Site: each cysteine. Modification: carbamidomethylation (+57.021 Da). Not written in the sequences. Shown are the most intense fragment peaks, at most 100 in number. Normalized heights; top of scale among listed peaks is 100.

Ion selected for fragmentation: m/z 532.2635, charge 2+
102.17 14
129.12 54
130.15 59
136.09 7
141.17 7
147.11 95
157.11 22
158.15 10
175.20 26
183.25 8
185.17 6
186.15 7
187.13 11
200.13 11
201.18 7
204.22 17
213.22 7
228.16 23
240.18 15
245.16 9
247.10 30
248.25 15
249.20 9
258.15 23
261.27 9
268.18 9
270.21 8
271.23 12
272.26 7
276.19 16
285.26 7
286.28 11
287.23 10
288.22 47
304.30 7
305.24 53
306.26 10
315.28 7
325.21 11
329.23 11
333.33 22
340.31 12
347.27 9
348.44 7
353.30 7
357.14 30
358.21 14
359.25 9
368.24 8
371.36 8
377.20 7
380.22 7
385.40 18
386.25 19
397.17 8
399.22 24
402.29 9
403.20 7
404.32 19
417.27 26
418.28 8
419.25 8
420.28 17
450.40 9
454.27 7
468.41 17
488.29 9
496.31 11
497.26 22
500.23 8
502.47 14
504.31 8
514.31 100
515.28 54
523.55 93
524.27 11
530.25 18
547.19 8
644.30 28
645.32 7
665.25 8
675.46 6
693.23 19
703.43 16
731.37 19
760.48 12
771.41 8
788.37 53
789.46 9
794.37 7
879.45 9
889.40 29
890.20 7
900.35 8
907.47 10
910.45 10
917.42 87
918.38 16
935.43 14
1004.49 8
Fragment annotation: 147.11 y1+; 523.55 precursor-H2O++; 917.42 b8+; 129.12 a1+; 788.37 b7+; 889.40 y8-H2O+ or a8+; 644.30 b5+; 399.22 b3+; 258.15 y2-H2O+; 333.33 y6++ or y3+; 731.37 b6+; 530.25 b4+; 420.28 y4+; 918.38 b8+ 13C; 276.19 y2+; 907.47 y8+; 789.46 b7+ 13C; 665.25 y6+; 270.21 b2+; 771.41 b7-NH3+; 900.35 b8-NH3+; 794.37 y7+; 315.28 y3-H2O+; 454.27 y8++; 645.32 b5+ 13C
Match: RIEMNSGEK - 0.99
Formula: C42H74N14O16S
Mass error: -0.3 ppm
Matched intensity: 37%
Protein: Uncharacterized protein (SPN3US_0031, G5DEC4)
Protein's organism: Salmonella phage
Measured neutral mass: 1062.512 Da

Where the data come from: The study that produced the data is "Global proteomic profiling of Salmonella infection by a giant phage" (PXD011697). Material from Salmonella phage SPN3US was analysed. Conditions of this sample: material: cells; medium: M9CA medium with glucose. Protease used: trypsin. The instrument in this experiment was Orbitrap Fusion Lumos. Expect fragment mass errors of up to 0.5 m/z.